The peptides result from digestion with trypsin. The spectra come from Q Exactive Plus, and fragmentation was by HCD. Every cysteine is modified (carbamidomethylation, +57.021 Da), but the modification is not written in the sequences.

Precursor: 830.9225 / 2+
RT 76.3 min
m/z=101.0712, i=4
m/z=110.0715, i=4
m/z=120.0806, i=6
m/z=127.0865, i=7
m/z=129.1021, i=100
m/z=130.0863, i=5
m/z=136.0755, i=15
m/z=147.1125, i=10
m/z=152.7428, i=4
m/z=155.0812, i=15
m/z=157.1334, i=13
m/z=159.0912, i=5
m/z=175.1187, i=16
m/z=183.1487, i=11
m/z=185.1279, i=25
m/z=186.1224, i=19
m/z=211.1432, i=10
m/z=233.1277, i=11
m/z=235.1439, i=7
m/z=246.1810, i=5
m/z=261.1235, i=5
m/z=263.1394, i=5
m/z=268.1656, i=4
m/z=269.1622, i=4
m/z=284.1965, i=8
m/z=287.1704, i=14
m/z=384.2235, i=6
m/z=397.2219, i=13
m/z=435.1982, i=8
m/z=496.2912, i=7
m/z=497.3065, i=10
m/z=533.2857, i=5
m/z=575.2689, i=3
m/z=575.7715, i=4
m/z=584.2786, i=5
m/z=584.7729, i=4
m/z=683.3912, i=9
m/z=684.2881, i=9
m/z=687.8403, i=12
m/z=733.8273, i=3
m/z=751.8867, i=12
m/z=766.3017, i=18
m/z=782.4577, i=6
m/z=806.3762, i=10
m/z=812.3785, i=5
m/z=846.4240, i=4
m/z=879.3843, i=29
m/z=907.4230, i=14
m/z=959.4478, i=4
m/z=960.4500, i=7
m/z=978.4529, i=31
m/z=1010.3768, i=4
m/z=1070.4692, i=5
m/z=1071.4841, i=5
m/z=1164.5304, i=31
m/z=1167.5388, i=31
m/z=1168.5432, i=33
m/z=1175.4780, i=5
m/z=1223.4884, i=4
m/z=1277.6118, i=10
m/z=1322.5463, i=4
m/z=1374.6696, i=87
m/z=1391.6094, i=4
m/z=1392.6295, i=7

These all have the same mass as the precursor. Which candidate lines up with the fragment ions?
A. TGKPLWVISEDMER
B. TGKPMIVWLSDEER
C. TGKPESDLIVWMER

A
Matched b and y ions per candidate: 15 for A, 7 for B and 8 for C.

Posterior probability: 0.99
Identified fragments: 1374.67 -> y11, 978.45 -> y8, 1164.53 -> y9, 879.38 -> y7, 766.30 -> y6, 175.12 -> y1, 287.17 -> b3, 397.22 -> internal-PLW, 751.89 -> y12^2, 687.84 -> y11^2, 1277.61 -> y10, 497.31 -> b5, 683.39 -> b6, 435.20 -> y3, 496.29 -> internal-PLWV, 960.45 -> y8-18, 384.22 -> b4, 782.46 -> b7, 159.09 -> imm. W, 269.16 -> b3-18